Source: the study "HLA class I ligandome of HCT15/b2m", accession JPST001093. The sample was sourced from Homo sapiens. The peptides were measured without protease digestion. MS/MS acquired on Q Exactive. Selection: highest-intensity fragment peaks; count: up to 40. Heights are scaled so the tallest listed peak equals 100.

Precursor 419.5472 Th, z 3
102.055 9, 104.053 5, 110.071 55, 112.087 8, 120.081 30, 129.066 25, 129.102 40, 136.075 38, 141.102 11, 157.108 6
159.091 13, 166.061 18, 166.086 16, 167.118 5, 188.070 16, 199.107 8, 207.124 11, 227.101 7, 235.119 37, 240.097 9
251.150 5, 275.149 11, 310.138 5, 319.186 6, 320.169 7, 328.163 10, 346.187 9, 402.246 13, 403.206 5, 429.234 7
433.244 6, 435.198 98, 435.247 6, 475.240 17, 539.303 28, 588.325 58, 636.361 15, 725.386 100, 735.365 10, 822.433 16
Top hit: RYDPHLNRW
Match confidence: very strong
Modifications: none | Theoretical neutral mass: 1255.6210 Da | Error: -1.0 ppm | Explained intensity: 59% | Cleavages seen: 5 of 8 | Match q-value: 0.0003 | Protein match: Kelch-like protein 26 (KLHL26, Q53HC5) | Protein's organism: Homo sapiens | Residues whose order the peaks leave open: R1-Y2, N7-W9
Peak labels: 725.39 [y5]; 435.20 [b3]; 588.33 [y4]; 110.07 [immonium H]; 136.08 [immonium Y]; 235.12 [internal PH]; 475.24 [y3]; 822.43 [y6]; 159.09 [immonium W]; 207.12 [internal PH-CO]; 112.09 [immonium R-NH3]; 320.17 [b2]; 251.15 [internal HL]; 403.21 [y6-NH3^2]